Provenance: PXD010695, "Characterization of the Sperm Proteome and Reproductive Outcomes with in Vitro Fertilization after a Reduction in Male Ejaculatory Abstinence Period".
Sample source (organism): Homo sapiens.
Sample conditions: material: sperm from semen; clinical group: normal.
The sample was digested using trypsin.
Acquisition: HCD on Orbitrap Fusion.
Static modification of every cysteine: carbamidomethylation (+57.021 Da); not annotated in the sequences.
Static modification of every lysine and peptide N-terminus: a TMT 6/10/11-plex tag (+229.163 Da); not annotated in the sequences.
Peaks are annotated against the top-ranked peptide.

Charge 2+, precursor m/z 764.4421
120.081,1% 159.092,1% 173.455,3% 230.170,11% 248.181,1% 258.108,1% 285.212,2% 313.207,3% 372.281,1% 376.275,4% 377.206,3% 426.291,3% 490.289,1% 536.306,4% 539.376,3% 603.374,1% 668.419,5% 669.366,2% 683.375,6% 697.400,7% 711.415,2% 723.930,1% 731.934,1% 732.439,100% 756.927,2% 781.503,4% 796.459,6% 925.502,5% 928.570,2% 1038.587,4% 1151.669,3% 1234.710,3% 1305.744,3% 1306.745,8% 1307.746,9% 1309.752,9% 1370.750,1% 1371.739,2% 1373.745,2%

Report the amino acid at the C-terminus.
Lysine (K)

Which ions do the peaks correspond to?
376.28 = y1; 536.31 = y2; 683.38 = y3; 796.46 = y4; 925.50 = y5; 1038.59 = y6; 1151.67 = y7; 377.21 = b1; 490.29 = b2; 603.37 = b3; 426.29 = b2-CH4SO; 539.38 = b3-CH4SO; 668.42 = b4-CH4SO; 781.50 = b5-CH4SO; 928.57 = b6-CH4SO; 732.44 = parent-CH4SO^2; 120.08 = F immonium; 230.17 = whole tag

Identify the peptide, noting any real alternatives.
M[Oxidation]LLELFCK (prob. 99%)

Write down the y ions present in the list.
y1, y2, y3, y4, y5, y6 and y7.

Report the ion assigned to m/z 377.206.
At m/z 377.206: b1, corresponding to the first residue (M), charge 1+.